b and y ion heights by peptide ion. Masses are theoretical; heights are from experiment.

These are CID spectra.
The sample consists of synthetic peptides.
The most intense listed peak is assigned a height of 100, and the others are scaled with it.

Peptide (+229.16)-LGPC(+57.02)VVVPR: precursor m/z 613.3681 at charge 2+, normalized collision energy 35
BEGIN PEAKS
175.119  3 y1
272.172  19 y2
343.254  44 b1
371.240  7 y3
400.276  20 b2
470.309  7 y4
497.328  1 b3
569.377  9 y5
657.359  10 b4
729.408  3 y6
756.428  26 b5
826.460  36 y7
855.496  40 b6
883.482  100 y8
954.564  70 b7
1051.617  4 b8
END PEAKS

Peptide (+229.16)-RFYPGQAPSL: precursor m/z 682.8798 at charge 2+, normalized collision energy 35
BEGIN PEAKS
219.134  6 y2
316.187  50 y3
386.271  9 b1
387.224  13 y4
425.742  2 b5++
489.772  61 b6++
515.282  3 y5
525.290  76 b7++
533.340  8 b2
572.304  2 y6
573.817  39 b8++
617.333  94 b9++
696.403  33 b3
793.456  3 b4
832.420  5 y8
850.477  8 b5
978.536  31 b6
979.488  21 y9
1049.573  100 b7
1233.658  1 b9
END PEAKS

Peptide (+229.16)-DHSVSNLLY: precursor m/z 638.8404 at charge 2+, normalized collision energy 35
BEGIN PEAKS
295.165  2 y2
334.682  1 b4++
435.219  28 b6++
491.761  100 b7++
548.303  74 b8++
569.288  1 b3
668.357  7 b4
755.389  2 b5
869.431  3 b6
982.516  6 b7
END PEAKS

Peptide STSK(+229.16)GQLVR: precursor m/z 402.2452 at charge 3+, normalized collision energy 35
BEGIN PEAKS
175.119  16 y1
189.087  10 b2
258.169  6 y4++
274.187  7 y2
276.119  3 b3
286.679  3 y5++
317.192  10 b4++
345.703  6 b5++
387.271  39 y3
409.732  2 b6++
465.308  16 y6++
466.274  6 b7++
508.824  100 y7++
515.330  12 y4
559.348  1 y8++
572.352  25 y5
633.377  1 b4
END PEAKS

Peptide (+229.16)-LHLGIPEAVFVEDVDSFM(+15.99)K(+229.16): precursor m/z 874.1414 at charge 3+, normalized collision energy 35
BEGIN PEAKS
325.713  1 b4++
343.254  4 b1
376.276  29 y1
382.255  1 b5++
480.313  3 b2
486.257  1 y6++
495.303  8 b7++
523.311  44 y2
530.821  38 b8++
543.771  5 y7++
580.355  47 b9++
593.397  4 b3
608.292  4 y8++
650.419  5 b4
653.890  58 b10++
657.826  4 y9++
670.380  32 y3
703.424  62 b11++
731.360  8 y10++
757.412  55 y4
763.503  49 b5
767.945  33 b12++
780.894  5 y11++
816.413  4 y12++
825.459  100 b13++
860.556  10 b6
929.461  14 y14++
932.506  90 b15++
971.507  17 y6
976.022  53 b16++
986.003  3 y15++
989.598  4 b7
1049.557  45 b17++
1060.635  4 b8
1086.534  24 y7
1123.074  67 b18++
1139.585  3 y18++
1159.704  15 b9
1215.576  28 y8
1306.772  6 b10
1314.645  12 y9
1405.840  6 b11
1461.713  9 y10
1534.883  1 b12
1649.910  3 b13
END PEAKS

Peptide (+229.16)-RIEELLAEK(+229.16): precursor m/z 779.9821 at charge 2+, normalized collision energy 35
BEGIN PEAKS
345.223  4 y4++
376.276  96 y1
379.224  1 b4++
386.271  34 b1
435.766  1 b5++
492.308  3 b6++
499.355  13 b2
505.318  40 y2
527.827  7 b7++
530.808  2 y7++
576.355  60 y3
587.350  3 y8++
592.348  10 b8++
628.398  83 b3
689.440  45 y4
757.441  100 b4
802.524  85 y5
870.525  22 b5
931.566  84 y6
983.609  32 b6
1054.646  37 b7
1060.609  25 y7
1173.693  61 y8
1183.688  88 b8
END PEAKS

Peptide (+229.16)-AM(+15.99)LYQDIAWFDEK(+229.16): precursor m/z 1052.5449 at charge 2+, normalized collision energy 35
BEGIN PEAKS
376.276  25 y1
505.318  88 y2
620.345  25 y3
767.414  38 y4
953.493  62 y5
967.476  62 b6
1024.530  62 y6
1080.560  12 b7
1137.614  100 y7
1151.597  25 b8
1252.641  25 y8
1337.676  12 b9
1380.700  25 y9
1543.763  25 y10
1599.771  38 b11
END PEAKS

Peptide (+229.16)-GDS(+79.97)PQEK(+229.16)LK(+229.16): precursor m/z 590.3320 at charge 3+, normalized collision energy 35
BEGIN PEAKS
376.276  3 y1
402.219  12 b2
423.812  7 y3++
488.334  3 y4++
489.360  5 y2
552.363  16 y5++
569.217  3 b3
600.889  100 y6++
640.818  2 b7++
684.389  7 y7++
697.360  2 b8++
END PEAKS

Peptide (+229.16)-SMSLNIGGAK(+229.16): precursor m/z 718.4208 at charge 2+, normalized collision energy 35
BEGIN PEAKS
317.202  15 b1
376.276  20 y1
447.313  9 y2
448.243  16 b2
504.334  21 y3
535.275  29 b3
560.323  4 y9++
561.356  100 y4
648.359  25 b4
674.440  30 y5
762.402  65 b5
788.483  39 y6
875.486  51 b6
901.567  18 y7
932.507  14 b7
988.599  29 y8
989.529  21 b8
1060.566  15 b9
1119.639  13 y9
END PEAKS

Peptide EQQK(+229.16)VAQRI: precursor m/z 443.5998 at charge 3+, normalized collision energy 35
BEGIN PEAKS
244.153  5 y4++
258.108  2 b2
288.203  6 y2
293.687  4 y5++
372.216  8 b4++
386.167  4 b3
416.262  35 y3
421.750  19 b5++
457.269  5 b6++
472.316  12 y6++
487.299  100 y4
536.345  23 y7++
586.367  27 y5
599.349  2 b8++
END PEAKS

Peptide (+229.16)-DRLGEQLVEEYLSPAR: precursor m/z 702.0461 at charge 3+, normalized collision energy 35
BEGIN PEAKS
251.153  2 b2++
336.206  2 b4++
343.209  12 y3
345.197  10 b1
400.727  19 b5++
430.241  28 y4
464.756  33 b6++
501.298  1 b2
521.298  37 b7++
543.325  32 y5
570.832  59 b8++
614.382  2 b3
635.354  100 b9++
652.846  2 y11++
671.404  4 b4
706.388  26 y6
717.367  1 y12++
781.407  70 b11++
800.446  5 b5
835.431  44 y7
837.949  44 b12++
880.471  20 y15++
881.465  45 b13++
928.505  6 b6
929.991  8 b14++
964.473  51 y8
965.510  43 b15++
1041.589  11 b7
1063.542  19 y9
1140.657  5 b8
1176.626  8 y10
1269.700  3 b9
1304.684  8 y11
1398.743  2 b10
1490.749  2 y13
1603.833  1 y14
END PEAKS

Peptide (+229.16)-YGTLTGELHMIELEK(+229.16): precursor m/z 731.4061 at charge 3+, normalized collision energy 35
BEGIN PEAKS
376.276  18 y1
393.234  1 b1
430.768  1 y5++
505.318  25 y2
551.303  1 b3
601.324  100 b9++
618.402  28 y3
621.360  13 y8++
664.387  3 b4
666.845  86 b10++
685.881  1 y9++
714.392  6 y10++
723.387  5 b11++
747.445  37 y4
764.916  2 y11++
765.434  4 b5
787.908  29 b12++
821.458  1 y12++
822.456  3 b6
844.450  19 b13++
860.529  40 y5
900.492  2 y14++
908.971  11 b14++
951.498  21 b7
991.570  24 y6
1064.583  30 b8
1128.628  3 y7
1201.641  1 b9
END PEAKS